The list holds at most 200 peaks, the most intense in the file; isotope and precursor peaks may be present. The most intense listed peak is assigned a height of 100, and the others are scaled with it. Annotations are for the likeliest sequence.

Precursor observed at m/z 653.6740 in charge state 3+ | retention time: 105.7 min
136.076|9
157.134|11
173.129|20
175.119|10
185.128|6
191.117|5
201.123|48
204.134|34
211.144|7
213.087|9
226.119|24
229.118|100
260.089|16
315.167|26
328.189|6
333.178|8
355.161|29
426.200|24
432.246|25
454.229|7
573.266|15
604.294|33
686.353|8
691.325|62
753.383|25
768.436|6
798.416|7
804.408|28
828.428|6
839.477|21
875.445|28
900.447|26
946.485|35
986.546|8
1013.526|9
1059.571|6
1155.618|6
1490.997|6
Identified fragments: y2 +GK (204.134) | y3 +E (333.178) | y4 +V (432.246) | y6 +GD (604.294) | y7 +S (691.325) | y8 +L (804.408) | y9 +A (875.445) | y10 +A (946.485) | y11 +I (1059.571) | b2 +VE (229.118) | b3 +V (328.189) | b7 (753.383) | b8 +F (900.447) | b9 +I (1013.526) | b11 +AA (1155.618) | y3-H2O (315.167) | a2 (201.123) | internal IA-CO (157.134) | internal IA (185.128) | internal PQ (226.119) | internal SGD (260.089) | internal PQE (355.161) | internal PQEA (426.200) | internal EVPQ (454.229) | internal PQEAF (573.266) | internal PQEAFI (686.353)
Assignment: VEVPQEAFIAALSGDVEGK [0.99]
Modifications: none | Error: +0.3 ppm | Matched intensity: 85% | Bond coverage: 12 of 18 | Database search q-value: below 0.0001 | Neutral mass: 1958.000 Da | Residues the ladder does not order: V1-E2, P4-A7, G14-D15, G18-K19

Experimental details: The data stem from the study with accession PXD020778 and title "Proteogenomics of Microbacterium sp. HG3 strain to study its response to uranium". The material is from Microbacterium sp. Sample conditions: strain: HG3. Peptides were produced with trypsin as the protease. Acquisition instrument: Q Exactive HF.